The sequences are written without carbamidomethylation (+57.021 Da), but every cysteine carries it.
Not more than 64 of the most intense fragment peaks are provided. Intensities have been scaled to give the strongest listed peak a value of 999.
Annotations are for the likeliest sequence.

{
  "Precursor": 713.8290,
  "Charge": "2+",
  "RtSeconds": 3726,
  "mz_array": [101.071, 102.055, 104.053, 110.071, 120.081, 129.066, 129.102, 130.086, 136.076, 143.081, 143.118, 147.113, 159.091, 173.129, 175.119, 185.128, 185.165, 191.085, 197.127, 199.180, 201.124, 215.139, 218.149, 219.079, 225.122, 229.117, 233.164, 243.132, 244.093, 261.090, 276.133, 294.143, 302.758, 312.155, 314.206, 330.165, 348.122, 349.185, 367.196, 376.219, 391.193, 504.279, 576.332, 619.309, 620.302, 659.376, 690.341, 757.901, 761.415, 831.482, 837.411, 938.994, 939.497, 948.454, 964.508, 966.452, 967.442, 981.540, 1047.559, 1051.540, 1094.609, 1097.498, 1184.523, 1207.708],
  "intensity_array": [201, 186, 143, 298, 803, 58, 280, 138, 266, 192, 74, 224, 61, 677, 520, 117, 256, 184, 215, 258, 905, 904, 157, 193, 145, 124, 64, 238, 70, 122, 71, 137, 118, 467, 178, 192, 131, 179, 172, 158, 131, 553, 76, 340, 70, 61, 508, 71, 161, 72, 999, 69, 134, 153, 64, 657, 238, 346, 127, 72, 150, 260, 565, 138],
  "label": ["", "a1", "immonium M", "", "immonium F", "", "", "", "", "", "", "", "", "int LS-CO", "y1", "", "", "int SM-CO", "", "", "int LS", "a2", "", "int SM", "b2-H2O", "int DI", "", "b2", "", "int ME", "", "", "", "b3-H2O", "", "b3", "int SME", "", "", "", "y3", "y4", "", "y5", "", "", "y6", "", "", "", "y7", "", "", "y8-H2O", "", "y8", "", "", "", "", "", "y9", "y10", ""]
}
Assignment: ELSMEFADITDR [99%]
Chemical formula: C60H95N15O23S
Precursor mass error: -0.8 ppm
Explained intensity: 64%
Protein's organism: Drosophila melanogaster
Measured neutral mass: 1425.643 Da
Order not fixed by the main ion series: E1-L2, T10-D11

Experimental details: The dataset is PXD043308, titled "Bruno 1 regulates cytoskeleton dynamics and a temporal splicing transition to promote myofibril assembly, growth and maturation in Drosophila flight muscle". The sample was prepared from Drosophila melanogaster. Experimental condition: material: flight muscle. Proteolysis: trypsin. Spectra were acquired by HCD fragmentation; the instrument was Q Exactive HF.